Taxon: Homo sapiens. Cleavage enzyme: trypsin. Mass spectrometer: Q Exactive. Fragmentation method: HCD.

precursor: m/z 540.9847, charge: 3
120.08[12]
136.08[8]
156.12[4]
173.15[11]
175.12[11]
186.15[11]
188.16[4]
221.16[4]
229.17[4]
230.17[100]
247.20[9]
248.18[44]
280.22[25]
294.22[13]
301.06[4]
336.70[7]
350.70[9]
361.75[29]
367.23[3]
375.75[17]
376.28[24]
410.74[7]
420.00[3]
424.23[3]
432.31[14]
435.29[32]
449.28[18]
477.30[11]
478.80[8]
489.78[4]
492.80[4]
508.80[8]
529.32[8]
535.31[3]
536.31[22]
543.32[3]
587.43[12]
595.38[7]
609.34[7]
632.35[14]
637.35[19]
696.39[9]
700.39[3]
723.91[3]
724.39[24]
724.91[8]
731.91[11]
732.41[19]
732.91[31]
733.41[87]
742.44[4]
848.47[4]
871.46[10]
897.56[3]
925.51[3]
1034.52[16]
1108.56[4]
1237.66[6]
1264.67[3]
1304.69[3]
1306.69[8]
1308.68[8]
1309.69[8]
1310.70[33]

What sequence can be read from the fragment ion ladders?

Charge 3+ and m/z 540.9847 put the neutral mass of the precursor at 1619.932 Da.

The y series goes from the C-terminus, and its starting value is water plus a proton (19.018):
y1 376.28: +357.26 = K(+229.16)
y2 536.31: +160.03 = C(+57.02)
y3 637.35: +101.04 = T
y4 724.39: +87.04 = S
y5 871.46: +147.07 = F
y6 1034.52: +163.06 = Y
Gap from the last y ion to MH+: 586.42 = K(+229.16) with the terminal +229.16

For the b series, read from the N-terminus and start from a proton (1.007):
b1 587.43: +586.42 = K(+229.16) with the terminal +229.16
b3 897.56: +310.13 = maybe F + Y; order not shown

Peptide matched to the spectrum: [TMT6plex]-K[TMT6plex]YFSTC[Carbamidomethyl]K[TMT6plex], computed mass 1619.931 Da.

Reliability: very strong
Fragment matches: 376.28 y1; 536.31 y2; 637.35 y3; 724.39 y4; 871.46 y5; 1034.52 y6; 587.43 b1; 294.22 b1 2+; 375.75 b2 2+; 897.56 b3; 449.28 b3 2+; 492.80 b4 2+; 543.32 b5 2+; 535.31 precursor-NH3 3+; 120.08 immonium F; 136.08 immonium Y; 230.17 intact tag